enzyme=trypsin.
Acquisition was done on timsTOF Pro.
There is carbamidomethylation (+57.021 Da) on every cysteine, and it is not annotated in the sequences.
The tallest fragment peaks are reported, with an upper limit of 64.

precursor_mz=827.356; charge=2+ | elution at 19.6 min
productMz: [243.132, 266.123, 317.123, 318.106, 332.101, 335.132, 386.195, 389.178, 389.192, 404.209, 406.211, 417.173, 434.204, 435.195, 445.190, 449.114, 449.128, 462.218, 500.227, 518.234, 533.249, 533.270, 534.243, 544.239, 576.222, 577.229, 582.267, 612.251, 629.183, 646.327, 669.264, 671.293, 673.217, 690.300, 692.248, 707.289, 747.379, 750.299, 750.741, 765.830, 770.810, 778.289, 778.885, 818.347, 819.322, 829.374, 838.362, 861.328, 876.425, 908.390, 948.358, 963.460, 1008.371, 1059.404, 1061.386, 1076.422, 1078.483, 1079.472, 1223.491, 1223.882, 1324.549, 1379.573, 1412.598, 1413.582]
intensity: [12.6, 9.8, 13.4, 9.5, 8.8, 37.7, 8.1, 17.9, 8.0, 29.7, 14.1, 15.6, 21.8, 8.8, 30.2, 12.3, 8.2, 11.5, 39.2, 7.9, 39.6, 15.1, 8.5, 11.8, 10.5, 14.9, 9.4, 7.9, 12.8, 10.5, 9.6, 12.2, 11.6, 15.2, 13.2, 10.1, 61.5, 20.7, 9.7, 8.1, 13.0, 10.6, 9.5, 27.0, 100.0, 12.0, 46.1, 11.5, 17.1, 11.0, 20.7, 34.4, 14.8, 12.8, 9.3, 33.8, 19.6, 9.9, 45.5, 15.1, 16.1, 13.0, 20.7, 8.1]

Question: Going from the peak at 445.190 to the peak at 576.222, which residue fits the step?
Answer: The spacing comes out at 131.032. That corresponds to methionine (M), residue mass 131.040.

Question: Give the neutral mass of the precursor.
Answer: Neutral mass = 2 × (m/z − 1.00728) = 1652.697 Da.

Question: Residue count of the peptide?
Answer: Residue count: 14.

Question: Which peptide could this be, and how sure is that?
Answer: LESDMDSETLEEQK [very high]

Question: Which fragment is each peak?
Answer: y6 at 747.379, y4 at 533.249, internal-LEEQ at 500.227, y8 at 963.460, b4 at 445.190, y3 at 404.209, p-H2O++ at 818.347, y9 at 1078.483, y7 at 876.425, y11 at 1324.549, b9 at 1008.371, y13++ at 770.810, b12 at 1379.573, b2 at 243.132, b7 at 778.289, y5 at 646.327, b5 at 576.222, internal-SDMD at 449.128, y3-H2O at 386.195

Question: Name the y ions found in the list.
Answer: y3, y4, y5, y6, y7, y8, y9, y11 and y13.

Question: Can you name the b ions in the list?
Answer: b2, b4, b5, b7, b9 and b12.

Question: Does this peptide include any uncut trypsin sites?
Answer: None were missed.